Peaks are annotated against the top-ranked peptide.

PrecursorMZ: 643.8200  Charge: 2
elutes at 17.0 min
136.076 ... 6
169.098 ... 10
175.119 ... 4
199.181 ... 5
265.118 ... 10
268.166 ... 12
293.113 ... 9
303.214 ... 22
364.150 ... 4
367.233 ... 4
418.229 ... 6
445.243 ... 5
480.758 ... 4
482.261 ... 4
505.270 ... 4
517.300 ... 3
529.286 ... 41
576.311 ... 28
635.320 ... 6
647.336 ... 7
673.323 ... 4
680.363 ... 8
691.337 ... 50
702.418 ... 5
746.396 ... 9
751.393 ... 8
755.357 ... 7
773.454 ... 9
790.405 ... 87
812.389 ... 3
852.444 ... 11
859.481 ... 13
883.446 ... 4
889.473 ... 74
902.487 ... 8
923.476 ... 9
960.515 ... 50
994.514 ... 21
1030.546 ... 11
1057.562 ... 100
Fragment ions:
- imm(Y), 136.076
- a2, 265.118
- b2, 293.113
- b3, 364.150
- y4, 418.229
- y5, 517.300
- y6, 680.363
- y7, 751.393
- y8, 852.444
- y9, 923.476
- y10, 994.514
First choice: YEAATAYVEAAK (very likely, 90%)
PTMs: none
Bond coverage: 7 of 11
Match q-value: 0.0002
Stretches of unproven order: Y1-E2, E9-K12

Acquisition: The analysed material came from Polytomella sp. SAG 198.80. Recorded for this sample: strain: SAG 198.80; material: cells; medium: HBP medium with butyrate (1 gC/L); time: exponential growth phase. Proteolysis was carried out with trypsin. The instrument was Q Exactive HF.